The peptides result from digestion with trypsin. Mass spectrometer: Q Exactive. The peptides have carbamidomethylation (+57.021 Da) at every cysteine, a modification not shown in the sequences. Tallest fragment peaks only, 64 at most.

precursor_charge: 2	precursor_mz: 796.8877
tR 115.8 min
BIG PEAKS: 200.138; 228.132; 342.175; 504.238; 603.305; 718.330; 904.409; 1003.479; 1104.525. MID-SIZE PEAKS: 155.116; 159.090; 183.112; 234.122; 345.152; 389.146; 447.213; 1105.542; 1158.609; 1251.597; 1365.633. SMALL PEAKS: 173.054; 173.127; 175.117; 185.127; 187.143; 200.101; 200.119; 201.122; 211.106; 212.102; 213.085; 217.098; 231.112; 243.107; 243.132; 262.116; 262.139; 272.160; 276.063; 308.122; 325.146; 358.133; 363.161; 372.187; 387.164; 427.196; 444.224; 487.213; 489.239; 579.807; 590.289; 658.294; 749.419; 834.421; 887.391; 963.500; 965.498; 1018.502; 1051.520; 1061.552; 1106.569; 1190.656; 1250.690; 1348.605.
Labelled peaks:
m/z 262.139: y2
m/z 447.213: y4
m/z 504.238: y5
m/z 603.305: y6
m/z 718.330: y7
m/z 904.409: y8
m/z 1003.479: y9
m/z 1104.525: y10
m/z 1251.597: y11
m/z 1365.633: y12
m/z 228.132: b2
m/z 342.175: b3
m/z 489.239: b4
m/z 590.289: b5
m/z 372.187: y3-H2O
m/z 487.213: y5-NH3
m/z 887.391: y8-NH3
m/z 1348.605: y12-NH3
m/z 211.106: b2-NH3
m/z 325.146: b3-NH3
m/z 200.138: a2
m/z 173.127: internal TV-CO
m/z 183.112: internal TV-H2O
m/z 201.122: internal TV
m/z 234.122: internal NF-CO
m/z 243.107: internal GGQ
m/z 262.116: internal NF
m/z 345.152: internal NFT-H2O
m/z 358.133: internal GGQD
m/z 363.161: internal NFT
m/z 159.090: imm W
Top candidate: NINFTVWDVGGQDK
Confidence: confident, 99%
Elemental formula: C71H105N19O23
Precursor mass error: -1.4 ppm
Bond coverage: 10 of 13
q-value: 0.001
Neutral mass: 1591.761 Da
Residues the ladder does not order: N1-I2, G11-Q12, D13-K14